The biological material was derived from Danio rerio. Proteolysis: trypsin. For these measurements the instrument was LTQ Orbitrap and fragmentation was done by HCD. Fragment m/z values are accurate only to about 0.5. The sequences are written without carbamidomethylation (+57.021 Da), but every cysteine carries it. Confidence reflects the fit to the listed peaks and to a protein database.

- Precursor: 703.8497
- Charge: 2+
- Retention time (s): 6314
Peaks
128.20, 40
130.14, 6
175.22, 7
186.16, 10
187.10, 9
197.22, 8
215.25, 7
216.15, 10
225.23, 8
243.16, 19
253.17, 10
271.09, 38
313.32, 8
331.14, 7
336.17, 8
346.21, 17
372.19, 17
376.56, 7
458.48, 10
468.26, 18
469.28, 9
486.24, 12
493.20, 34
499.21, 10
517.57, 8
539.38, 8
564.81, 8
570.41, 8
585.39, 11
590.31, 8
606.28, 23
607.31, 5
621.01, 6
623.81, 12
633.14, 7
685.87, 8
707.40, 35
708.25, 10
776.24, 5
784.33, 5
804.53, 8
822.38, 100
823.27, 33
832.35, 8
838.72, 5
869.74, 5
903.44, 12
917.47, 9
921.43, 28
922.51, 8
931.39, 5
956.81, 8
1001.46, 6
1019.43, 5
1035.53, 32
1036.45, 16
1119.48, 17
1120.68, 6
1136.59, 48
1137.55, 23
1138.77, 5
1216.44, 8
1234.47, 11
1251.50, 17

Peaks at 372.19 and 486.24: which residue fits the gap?
Spacing 114.05 -> asparagine (N), residue mass 114.04.

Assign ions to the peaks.
y_7 822.38; y_10 1136.59; a_1 128.20; b_2 271.09; y_6 707.40; y_4 493.20; y_7+i 823.27; y_9 1035.53; y_8 921.43; y_10+i 1137.55; y_5 606.28; a_2 243.16; b_4-H2O 468.26; b_3 372.19; y_10-NH3 1119.48; y_3 346.21; y_11 1251.50; y_9+i 1036.45; y_8-H2O 903.44; b_4 486.24; b_5 585.39; b_2-H2O 253.17; y_6+i 708.25; y_8+i 922.51; y_7-H2O 804.53; y_1 175.22; y_5+i 607.31; b_7-NH3 784.33

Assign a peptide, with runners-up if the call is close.
(+42.01)-IDTNVDTLFGNR - highly likely

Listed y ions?
y1, y3, y4, y5, y6, y7, y8, y9, y10 and y11.

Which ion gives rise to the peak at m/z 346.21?
The peak at m/z 346.21 is assigned to y_3, which represents the last 3 residues (GNR), charge 1+.

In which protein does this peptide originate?
Apolipoprotein Bb, tandem duplicate 1 isoform X1 (apobb.1, A0A8M2B7H0), residues 1542 to 1553.

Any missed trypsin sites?
None were missed.